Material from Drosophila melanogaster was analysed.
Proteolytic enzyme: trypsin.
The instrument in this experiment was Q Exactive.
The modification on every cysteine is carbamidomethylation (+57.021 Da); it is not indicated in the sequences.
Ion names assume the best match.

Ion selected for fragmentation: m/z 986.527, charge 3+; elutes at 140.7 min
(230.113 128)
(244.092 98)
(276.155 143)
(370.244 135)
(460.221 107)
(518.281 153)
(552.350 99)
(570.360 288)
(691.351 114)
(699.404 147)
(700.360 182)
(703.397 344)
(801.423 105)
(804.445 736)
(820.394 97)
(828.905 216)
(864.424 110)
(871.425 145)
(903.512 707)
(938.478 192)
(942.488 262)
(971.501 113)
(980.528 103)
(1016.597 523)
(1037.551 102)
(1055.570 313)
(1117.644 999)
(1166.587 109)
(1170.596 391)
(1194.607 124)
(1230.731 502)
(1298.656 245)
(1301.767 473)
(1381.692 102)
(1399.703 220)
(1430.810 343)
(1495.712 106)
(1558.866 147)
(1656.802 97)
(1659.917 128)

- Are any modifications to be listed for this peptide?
  The answer is no.

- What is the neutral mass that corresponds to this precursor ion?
  From (m/z − 1.00728) × 3 we get 2956.559 Da.

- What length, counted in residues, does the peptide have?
  26 residues.

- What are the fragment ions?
    276.155 y2
  518.281 y4
  703.397 y6
  804.445 y7
  903.512 y8
  1016.597 y9
  1117.644 y10
  1230.731 y11
  1301.767 y12
  1430.810 y13
  1558.866 y14
  1659.917 y15
  1194.607 y21 2+
  370.244 b3
  570.360 b5
  699.404 b6
  942.488 b8
  1055.570 b9
  1170.596 b10
  1298.656 b11
  1399.703 b12
  700.360 b12 2+
  1656.802 b14
  828.905 b14 2+
  864.424 b15 2+
  552.350 b5-H2O
  1381.692 b12-H2O
  691.351 b12-H2O 2+
  820.394 b14-NH3 2+
  980.528 prec-H2O 3+
  230.113 internal-QT
  244.092 internal-EN

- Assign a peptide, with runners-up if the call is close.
  KIQTVENELDQTQEALTLVTGKLEEK 99%
Further peaks fit a co-eluting peptide: VTCVVVDISKDDPEVQFSWFVDDVEVHTAQTQPR, 4+, precursor 987.23. Ions: b4 460.221, y7 801.423, y8 938.478, y9 1037.551, y10 1166.587, y13 1495.712